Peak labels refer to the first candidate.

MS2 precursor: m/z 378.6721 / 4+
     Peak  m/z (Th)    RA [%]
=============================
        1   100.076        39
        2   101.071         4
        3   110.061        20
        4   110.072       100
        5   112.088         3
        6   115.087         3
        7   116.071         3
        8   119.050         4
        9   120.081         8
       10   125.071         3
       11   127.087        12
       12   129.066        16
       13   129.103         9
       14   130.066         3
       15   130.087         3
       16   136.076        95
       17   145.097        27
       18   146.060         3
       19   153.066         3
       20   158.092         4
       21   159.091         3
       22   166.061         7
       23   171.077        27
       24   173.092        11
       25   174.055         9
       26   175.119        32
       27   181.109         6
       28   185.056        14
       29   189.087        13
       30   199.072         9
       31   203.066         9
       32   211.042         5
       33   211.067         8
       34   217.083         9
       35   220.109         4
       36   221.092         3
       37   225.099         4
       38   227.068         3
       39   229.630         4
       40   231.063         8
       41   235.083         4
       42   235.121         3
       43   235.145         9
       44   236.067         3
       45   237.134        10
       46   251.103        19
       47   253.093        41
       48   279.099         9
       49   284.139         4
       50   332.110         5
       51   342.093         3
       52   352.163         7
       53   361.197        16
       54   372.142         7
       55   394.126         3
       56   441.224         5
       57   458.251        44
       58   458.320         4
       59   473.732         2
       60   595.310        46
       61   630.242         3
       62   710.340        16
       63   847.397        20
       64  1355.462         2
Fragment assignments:
175.119: y(1)
361.197: y(2)
458.251: y(3)
229.630: y(3)++
595.310: y(4)
710.340: y(5)
847.397: y(6)
473.732: y(7)++
173.092: b(2)
158.092: y(1)-NH3
441.224: y(3)-NH3
145.097: a(2)
189.087: internal TD-CO
199.072: internal TD-H2O
203.066: internal DD-CO
217.083: internal TD
225.099: internal HD-CO
231.063: internal DD
235.121: internal HP
237.134: internal VH
251.103: internal DY-CO
253.093: internal HD
279.099: internal DY
284.139: internal PW
332.110: internal TDD
352.163: internal VHD
394.126: internal DDY
110.072: immonium H
112.088: immonium R-NH3
136.076: immonium Y
159.091: immonium W
Peptide call: ATDDYVHDHPWR
Certainty: 0.99
Calculated mass: 1510.6589 Da
Intensity explained: 69%
Bonds covered: 8 of 11
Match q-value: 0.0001
Residues the ladder does not order: A1-T2, D3-Y5

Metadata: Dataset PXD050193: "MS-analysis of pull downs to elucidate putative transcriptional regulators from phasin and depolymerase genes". Sample from Cupriavidus necator H16. Sample conditions: strain: Re2058/pCB113 (derived from H16); material: promoter pull-down eluate from crude protein extract; medium: mineral salts medium with canola oil and urea; treatment: promoter DNA pull-down. Proteolytic enzyme: trypsin. Tandem mass spectra were obtained on Q Exactive HF. The software merged each recognised isotope cluster into one peak at charge 1.